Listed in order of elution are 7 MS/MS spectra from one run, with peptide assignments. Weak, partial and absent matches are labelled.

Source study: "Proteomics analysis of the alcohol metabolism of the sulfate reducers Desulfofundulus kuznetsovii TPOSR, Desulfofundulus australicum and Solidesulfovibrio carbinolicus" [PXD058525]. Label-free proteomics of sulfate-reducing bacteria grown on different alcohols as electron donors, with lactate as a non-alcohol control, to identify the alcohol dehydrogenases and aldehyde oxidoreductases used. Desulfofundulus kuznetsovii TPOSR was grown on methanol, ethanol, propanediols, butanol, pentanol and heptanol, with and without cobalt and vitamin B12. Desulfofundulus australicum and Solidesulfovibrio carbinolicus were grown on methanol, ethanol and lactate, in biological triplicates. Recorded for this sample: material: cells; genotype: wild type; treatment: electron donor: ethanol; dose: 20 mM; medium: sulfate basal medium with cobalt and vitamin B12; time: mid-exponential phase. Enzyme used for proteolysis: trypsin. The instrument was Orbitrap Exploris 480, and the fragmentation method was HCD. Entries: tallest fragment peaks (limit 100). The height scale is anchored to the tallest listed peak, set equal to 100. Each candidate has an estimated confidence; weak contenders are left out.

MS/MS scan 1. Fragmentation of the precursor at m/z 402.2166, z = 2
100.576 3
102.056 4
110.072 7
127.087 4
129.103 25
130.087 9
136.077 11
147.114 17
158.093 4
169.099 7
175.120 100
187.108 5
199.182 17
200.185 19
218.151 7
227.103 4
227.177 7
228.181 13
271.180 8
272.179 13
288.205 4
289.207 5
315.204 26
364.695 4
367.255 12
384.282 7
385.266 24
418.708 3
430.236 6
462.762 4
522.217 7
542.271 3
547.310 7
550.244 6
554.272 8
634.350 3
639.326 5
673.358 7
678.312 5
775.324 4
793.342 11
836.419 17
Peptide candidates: no confident match

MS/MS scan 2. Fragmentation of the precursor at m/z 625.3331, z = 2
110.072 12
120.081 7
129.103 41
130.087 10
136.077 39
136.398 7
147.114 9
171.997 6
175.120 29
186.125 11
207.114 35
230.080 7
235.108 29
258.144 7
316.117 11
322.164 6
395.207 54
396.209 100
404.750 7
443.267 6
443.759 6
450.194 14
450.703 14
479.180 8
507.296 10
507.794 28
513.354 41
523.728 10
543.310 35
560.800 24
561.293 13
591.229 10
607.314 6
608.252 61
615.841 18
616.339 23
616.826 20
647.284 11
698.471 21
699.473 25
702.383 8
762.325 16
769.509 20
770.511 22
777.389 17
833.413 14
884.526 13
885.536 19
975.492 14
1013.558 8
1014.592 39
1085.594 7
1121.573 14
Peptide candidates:
1. KGSSISAAMAAQK 85%
Error: +1.6 ppm; Order not shown by the fragments: S3-I5, S6-A8
Peak assignments:
ion	m/z
y1-H2O	129.103
y1-NH3	130.087
y1	147.114
b2	186.125
y2-NH3	258.144
y12²⁺	561.293
precursor-H2O²⁺	616.339
precursor-NH3²⁺	616.826
b8	702.383
y8	777.389
b9	833.413
b11	975.492
y12	1121.573

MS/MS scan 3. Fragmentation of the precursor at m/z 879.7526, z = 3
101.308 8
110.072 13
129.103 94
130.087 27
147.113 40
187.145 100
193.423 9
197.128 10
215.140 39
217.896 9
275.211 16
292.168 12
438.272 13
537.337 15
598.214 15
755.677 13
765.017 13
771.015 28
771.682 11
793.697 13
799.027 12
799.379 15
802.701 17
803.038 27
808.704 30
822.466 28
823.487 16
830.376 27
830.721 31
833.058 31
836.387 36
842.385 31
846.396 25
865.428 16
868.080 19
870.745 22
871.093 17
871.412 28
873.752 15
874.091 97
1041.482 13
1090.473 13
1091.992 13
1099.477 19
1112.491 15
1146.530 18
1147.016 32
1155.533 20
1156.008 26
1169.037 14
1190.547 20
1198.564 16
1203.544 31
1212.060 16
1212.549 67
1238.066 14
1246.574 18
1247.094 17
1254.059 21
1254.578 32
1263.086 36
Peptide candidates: not identified

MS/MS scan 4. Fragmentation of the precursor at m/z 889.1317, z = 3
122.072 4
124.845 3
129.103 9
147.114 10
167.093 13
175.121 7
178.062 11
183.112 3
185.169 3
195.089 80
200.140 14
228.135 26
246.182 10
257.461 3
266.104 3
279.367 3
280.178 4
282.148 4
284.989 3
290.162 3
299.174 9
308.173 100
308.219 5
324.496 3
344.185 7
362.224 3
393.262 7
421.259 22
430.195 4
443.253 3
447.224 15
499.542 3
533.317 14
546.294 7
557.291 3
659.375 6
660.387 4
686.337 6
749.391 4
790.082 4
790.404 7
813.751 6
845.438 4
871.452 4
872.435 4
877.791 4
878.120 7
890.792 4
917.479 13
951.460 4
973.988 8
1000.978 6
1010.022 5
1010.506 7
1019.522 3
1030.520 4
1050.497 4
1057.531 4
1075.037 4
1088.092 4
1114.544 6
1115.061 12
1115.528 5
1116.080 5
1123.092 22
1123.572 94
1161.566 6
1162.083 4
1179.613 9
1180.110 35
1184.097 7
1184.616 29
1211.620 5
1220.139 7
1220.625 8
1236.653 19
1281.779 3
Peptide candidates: unknown

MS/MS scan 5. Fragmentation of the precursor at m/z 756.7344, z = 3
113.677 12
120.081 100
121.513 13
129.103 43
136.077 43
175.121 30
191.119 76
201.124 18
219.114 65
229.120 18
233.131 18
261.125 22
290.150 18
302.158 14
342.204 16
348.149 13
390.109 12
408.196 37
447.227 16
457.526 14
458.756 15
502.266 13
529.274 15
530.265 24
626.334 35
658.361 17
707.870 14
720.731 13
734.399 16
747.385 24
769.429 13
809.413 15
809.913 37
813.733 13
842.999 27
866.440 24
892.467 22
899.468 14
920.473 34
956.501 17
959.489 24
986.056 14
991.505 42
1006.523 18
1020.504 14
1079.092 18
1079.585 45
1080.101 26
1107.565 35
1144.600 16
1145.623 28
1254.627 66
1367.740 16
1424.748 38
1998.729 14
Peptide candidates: unknown

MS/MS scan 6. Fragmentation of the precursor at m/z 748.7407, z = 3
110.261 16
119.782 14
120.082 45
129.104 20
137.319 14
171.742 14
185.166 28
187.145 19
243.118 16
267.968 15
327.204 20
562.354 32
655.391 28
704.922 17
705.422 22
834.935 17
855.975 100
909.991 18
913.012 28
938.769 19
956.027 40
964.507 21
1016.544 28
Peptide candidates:
1. DAFSLGNMVADAEVGLLRPLR 90%
Error: +12.0 ppm; Order not shown by the fragments: D1-F3, S4-L5, G6-M8, A10-D11, A12-R21
Peak assignments:
ion	m/z
imm. F	120.082
y10²⁺	562.354
y12²⁺	655.391
y13²⁺	704.922
y13²⁺ iso1	705.422
y16²⁺	855.975
y18²⁺	956.027

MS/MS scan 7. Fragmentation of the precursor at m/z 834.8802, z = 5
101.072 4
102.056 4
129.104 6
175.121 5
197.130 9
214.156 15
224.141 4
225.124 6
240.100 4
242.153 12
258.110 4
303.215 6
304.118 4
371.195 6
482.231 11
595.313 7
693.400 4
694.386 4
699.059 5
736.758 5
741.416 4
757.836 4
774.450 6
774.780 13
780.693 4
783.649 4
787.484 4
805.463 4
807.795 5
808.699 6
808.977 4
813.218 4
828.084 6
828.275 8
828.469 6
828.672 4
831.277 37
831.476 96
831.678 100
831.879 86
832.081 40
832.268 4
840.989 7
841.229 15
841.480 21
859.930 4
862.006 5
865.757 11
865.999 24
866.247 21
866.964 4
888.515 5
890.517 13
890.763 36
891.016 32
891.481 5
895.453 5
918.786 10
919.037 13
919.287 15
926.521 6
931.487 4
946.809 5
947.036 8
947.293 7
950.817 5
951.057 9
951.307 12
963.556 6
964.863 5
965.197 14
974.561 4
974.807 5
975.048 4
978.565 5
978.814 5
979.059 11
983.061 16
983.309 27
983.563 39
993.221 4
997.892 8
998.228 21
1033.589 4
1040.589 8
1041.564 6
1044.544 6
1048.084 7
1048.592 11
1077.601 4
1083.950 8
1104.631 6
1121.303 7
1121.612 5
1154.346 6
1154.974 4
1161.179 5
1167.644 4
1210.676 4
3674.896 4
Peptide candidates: unknown